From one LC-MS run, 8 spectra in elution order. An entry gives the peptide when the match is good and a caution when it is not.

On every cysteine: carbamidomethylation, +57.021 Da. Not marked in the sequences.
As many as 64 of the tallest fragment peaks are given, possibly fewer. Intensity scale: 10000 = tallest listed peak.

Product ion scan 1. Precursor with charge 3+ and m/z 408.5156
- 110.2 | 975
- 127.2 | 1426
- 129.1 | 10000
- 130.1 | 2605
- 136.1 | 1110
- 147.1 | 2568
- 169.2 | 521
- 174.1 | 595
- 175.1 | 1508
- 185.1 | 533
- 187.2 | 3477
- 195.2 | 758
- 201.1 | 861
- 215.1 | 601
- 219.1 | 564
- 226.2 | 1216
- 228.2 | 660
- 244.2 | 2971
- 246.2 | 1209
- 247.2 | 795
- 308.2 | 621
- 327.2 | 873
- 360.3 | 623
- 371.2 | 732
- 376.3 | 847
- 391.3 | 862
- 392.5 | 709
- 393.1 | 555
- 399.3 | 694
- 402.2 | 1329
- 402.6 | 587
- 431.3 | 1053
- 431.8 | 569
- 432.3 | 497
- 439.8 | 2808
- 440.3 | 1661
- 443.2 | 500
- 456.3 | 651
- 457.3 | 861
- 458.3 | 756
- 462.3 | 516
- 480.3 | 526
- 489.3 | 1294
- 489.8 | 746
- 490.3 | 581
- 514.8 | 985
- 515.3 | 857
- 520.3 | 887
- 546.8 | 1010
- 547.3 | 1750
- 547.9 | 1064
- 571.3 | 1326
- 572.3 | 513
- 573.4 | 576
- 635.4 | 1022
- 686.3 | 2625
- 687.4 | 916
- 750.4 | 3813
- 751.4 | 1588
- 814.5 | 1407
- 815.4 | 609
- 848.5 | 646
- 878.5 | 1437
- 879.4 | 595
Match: MDVKDDEM(ox)PK
Match probability: 99%
Chemical formula: C49H82N12O20S2
Explained intensity: 49%
What each peak is: 147.1 y1, 244.2 y2, 391.3 y3, 520.3 y4, 635.4 y5, 750.4 y6, 878.5 y7, 439.8 y7++, 489.3 y8++, 546.8 y9++, 129.1 y1-H2O, 226.2 y2-H2O, 456.3 b4-H2O, 457.3 b4-NH3, 571.3 b5-H2O, 686.3 b6-H2O, 219.1 a2, 687.4 b6-H2O isotope, 751.4 y6 isotope, 879.4 y7 isotope

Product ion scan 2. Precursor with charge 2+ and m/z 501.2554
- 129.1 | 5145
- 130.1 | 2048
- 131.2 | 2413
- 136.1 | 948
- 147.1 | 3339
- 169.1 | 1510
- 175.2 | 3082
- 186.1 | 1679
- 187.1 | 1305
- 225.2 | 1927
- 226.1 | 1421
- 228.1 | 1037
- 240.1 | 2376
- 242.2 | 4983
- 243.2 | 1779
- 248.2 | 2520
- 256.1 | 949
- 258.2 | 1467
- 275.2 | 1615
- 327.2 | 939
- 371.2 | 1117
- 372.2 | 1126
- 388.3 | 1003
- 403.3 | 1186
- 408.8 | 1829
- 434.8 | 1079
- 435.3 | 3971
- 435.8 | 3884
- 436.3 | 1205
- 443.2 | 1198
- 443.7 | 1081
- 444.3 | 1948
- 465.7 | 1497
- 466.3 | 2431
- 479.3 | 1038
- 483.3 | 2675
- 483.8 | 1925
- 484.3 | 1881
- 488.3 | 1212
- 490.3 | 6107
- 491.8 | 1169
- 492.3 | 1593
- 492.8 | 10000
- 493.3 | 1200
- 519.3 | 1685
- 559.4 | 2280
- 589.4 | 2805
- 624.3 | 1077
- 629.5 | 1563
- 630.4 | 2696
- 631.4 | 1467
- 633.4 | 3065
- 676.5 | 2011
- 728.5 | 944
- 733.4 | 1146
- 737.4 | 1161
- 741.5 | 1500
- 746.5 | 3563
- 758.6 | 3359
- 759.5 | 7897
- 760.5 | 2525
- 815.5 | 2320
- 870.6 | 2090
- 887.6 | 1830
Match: (pyro)-QMEIELQK
Match probability: 95%
Chemical formula: C43H72N10O15S
Explained intensity: 24%
What each peak is: 147.1 y1, 275.2 y2, 388.3 y3, 630.4 y5, 759.5 y6, 372.2 b3, 129.1 y1-H2O, 258.2 y2-NH3, 741.5 y6-H2O, 225.2 b2-H2O, 371.2 y3-NH3 or y6-H2O++, 492.3 p-H2O++, 631.4 y5 isotope, 760.5 y6 isotope

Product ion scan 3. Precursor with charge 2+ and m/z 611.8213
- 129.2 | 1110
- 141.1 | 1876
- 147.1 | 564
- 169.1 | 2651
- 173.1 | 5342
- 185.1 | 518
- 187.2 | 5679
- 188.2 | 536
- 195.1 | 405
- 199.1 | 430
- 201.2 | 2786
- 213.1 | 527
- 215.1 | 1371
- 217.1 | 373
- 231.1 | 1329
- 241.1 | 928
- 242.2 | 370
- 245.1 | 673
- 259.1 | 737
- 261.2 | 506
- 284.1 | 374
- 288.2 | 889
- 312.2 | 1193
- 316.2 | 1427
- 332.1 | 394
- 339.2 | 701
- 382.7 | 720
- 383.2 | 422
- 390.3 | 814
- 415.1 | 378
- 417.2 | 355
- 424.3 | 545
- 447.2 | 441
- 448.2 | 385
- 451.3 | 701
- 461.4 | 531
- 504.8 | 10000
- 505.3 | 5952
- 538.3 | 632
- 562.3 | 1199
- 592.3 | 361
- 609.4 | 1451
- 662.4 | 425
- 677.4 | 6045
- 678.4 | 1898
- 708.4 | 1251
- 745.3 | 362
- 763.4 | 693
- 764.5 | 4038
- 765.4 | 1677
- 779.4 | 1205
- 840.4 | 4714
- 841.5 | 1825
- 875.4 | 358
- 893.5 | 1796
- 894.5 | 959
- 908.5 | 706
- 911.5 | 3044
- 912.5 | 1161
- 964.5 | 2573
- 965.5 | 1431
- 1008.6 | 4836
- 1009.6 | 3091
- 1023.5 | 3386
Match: TIPAYDTAGSVK
Match probability: 99%
Chemical formula: C54H87N13O19
Explained intensity: 51%
What each peak is: 147.1 y1, 390.3 y4, 461.4 y5, 562.3 y6, 677.4 y7, 339.2 y7++, 840.4 y8, 911.5 y9, 1008.6 y10, 504.8 y10++, 215.1 b2, 312.2 b3, 383.2 b4, 129.2 y1-H2O, 316.2 y3-NH3, 893.5 y9-H2O, 187.2 a2, 678.4 y7 isotope, 841.5 y8 isotope, 894.5 y9-H2O isotope, 912.5 y9 isotope, 1009.6 y10 isotope

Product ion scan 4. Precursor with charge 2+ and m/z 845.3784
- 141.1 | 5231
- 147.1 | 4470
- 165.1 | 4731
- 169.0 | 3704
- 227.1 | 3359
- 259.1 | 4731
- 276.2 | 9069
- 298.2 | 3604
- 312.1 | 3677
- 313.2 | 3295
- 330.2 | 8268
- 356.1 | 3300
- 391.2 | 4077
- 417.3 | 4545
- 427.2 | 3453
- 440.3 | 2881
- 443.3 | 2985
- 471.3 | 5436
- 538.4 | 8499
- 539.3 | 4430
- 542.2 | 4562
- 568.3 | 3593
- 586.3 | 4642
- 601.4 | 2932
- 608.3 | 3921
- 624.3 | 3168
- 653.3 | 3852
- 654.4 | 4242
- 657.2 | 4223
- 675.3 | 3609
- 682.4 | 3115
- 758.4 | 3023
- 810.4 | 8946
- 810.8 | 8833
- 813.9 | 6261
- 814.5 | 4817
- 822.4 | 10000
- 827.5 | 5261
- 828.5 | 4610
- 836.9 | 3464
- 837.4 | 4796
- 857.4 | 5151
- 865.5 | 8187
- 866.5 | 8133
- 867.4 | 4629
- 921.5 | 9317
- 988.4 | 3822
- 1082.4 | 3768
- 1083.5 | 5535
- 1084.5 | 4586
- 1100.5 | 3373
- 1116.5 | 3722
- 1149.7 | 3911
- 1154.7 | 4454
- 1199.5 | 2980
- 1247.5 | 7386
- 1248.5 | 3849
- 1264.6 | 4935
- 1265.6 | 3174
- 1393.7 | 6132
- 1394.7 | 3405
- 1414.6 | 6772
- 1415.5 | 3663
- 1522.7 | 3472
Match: ISELMQNSYNEM(ox)SK
Match probability: 45%
Other candidates: ISELM(ox)QNSYNEMSK (45%)
Same sequence; the site is what is uncertain.
What each peak is under the best match: 147.1 y1, 624.3 y5, 988.4 y8, 1116.5 y9, 1247.5 y10, 330.2 b3, 443.3 b4, 312.1 b3-H2O, 1248.5 y10 isotope

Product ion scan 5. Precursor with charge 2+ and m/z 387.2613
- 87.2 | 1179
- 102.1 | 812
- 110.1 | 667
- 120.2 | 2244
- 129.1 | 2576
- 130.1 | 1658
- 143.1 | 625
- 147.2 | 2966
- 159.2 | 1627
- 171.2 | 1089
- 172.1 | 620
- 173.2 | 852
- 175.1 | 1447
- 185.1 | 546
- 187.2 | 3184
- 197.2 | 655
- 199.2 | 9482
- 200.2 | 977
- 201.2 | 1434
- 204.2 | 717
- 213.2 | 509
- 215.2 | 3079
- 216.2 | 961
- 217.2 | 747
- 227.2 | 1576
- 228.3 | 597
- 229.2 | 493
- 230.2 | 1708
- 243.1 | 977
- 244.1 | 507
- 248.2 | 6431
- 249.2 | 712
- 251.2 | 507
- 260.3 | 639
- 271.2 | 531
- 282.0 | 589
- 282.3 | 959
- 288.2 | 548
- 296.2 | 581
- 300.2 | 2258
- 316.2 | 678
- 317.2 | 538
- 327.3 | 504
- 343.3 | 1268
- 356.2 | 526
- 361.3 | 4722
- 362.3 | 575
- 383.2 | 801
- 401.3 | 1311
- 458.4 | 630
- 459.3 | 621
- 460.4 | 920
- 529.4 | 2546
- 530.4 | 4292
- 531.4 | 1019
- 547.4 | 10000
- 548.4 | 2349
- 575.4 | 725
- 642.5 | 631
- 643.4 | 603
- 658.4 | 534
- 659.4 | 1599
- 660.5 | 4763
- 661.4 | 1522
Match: IISVLTK
Match probability: 98%
Chemical formula: C36H68N8O10
Explained intensity: 53%
What each peak is: 147.2 y1, 248.2 y2, 361.3 y3, 460.4 y4, 547.4 y5, 660.5 y6, 227.2 b2, 129.1 y1-H2O, 230.2 y2-H2O, 343.3 y3-H2O, 529.4 y5-H2O, 642.5 y6-H2O, 296.2 b3-H2O, 199.2 a2, 362.3 y3 isotope, 548.4 y5 isotope, 661.4 y6 isotope

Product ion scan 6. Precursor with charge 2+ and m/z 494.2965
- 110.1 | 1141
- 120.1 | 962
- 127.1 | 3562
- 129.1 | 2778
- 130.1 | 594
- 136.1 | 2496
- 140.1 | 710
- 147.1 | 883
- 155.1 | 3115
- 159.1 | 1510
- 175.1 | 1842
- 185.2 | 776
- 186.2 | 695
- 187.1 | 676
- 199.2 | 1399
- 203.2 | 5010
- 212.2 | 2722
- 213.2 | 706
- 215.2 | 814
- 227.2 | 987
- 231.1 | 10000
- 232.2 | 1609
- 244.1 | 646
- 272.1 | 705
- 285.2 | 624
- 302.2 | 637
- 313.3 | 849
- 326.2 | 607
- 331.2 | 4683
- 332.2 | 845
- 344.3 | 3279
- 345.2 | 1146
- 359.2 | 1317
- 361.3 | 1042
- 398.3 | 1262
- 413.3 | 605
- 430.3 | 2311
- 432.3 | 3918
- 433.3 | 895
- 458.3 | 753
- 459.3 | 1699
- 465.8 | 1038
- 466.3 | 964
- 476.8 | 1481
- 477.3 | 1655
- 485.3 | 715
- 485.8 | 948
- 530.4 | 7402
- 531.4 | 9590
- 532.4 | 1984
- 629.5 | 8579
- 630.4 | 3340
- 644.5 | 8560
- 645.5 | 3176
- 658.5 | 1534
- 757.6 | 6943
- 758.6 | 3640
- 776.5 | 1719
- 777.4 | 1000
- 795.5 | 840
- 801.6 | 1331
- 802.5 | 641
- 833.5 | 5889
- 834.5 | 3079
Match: TEILVASVR
Match probability: 99%
Chemical formula: C43H78N12O14
Explained intensity: 42%
What each peak is: 175.1 y1, 361.3 y3, 432.3 y4, 531.4 y5, 644.5 y6, 757.6 y7, 231.1 b2, 344.3 b3, 326.2 b3-H2O, 795.5 b8-H2O, 203.2 a2, 485.3 p-H2O++, 433.3 y4 isotope, 532.4 y5 isotope, 645.5 y6 isotope, 758.6 y7 isotope

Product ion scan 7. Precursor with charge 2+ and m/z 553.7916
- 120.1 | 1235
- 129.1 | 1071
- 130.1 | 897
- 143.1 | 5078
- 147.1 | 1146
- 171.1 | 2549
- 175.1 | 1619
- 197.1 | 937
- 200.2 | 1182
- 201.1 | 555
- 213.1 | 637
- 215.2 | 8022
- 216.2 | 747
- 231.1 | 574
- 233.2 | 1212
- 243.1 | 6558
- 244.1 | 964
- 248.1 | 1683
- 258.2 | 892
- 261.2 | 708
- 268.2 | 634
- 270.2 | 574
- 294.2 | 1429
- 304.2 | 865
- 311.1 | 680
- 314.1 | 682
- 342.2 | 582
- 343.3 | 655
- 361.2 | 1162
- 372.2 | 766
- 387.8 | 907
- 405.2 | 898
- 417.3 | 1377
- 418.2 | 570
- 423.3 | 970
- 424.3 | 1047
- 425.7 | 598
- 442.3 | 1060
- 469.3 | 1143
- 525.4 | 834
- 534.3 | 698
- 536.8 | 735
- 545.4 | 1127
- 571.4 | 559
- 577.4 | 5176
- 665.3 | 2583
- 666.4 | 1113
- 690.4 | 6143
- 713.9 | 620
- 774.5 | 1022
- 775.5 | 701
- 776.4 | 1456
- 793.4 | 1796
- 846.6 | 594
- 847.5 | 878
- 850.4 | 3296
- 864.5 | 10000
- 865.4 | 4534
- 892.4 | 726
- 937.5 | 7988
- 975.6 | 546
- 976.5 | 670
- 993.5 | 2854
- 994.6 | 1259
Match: LEAQIEEFK
Match probability: 99%
Chemical formula: C50H79N11O17
Explained intensity: 46%
What each peak is: 147.1 y1, 294.2 y2, 423.3 y3, 665.3 y5, 793.4 y6, 864.5 y7, 993.5 y8, 243.1 b2, 314.1 b3, 442.3 b4, 129.1 y1-H2O, 405.2 y3-H2O, 534.3 y4-H2O, 776.4 y6-NH3, 846.6 y7-H2O, 975.6 y8-H2O, 976.5 y8-NH3, 424.3 b4-H2O, 215.2 a2, 120.1 F immonium, 666.4 y5 isotope, 865.4 y7 isotope, 994.6 y8 isotope

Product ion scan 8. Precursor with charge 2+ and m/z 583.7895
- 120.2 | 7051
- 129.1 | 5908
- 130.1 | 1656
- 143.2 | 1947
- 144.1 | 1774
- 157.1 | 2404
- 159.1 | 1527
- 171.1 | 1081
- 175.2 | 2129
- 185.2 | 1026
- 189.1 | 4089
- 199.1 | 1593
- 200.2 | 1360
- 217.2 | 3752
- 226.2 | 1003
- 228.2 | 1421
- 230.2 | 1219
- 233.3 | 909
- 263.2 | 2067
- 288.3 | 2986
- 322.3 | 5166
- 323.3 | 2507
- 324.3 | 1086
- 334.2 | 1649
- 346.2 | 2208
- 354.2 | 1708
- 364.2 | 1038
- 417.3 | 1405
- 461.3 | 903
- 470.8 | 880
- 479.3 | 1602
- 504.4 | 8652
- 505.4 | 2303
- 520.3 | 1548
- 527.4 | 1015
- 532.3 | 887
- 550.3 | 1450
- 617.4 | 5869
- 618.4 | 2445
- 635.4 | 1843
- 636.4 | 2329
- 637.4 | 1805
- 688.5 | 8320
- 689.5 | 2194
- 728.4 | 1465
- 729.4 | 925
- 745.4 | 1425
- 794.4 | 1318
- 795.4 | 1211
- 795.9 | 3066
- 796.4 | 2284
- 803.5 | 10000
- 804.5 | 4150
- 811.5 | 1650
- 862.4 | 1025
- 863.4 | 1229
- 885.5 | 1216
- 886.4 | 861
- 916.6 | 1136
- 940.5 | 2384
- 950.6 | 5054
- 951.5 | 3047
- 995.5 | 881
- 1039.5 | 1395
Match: DTFDAISEIR
Match probability: 99%
Chemical formula: C50H79N13O19
Explained intensity: 57%
What each peak is: 175.2 y1, 288.3 y2, 417.3 y3, 504.4 y4, 617.4 y5, 688.5 y6, 803.5 y7, 950.6 y8, 217.2 b2, 364.2 b3, 479.3 b4, 550.3 b5, 157.1 y1-H2O, 199.1 b2-H2O, 346.2 b3-H2O, 461.3 b4-H2O, 532.3 b5-H2O, 189.1 a2, 635.4 a6, 120.2 F immonium, 505.4 y4 isotope, 618.4 y5 isotope, 689.5 y6 isotope, 804.5 y7 isotope, 951.5 y8 isotope

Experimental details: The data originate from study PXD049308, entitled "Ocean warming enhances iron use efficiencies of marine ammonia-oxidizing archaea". organism=Nitrosopumilus maritimus SCM1. The sample: strain: SCM1; material: whole cells; medium: trace metal clean medium with 1 mM ammonia. The digest was prepared with trypsin. Mass spectrometer used: Orbitrap Fusion. MS2 resolution: low (0.5 m/z tolerance).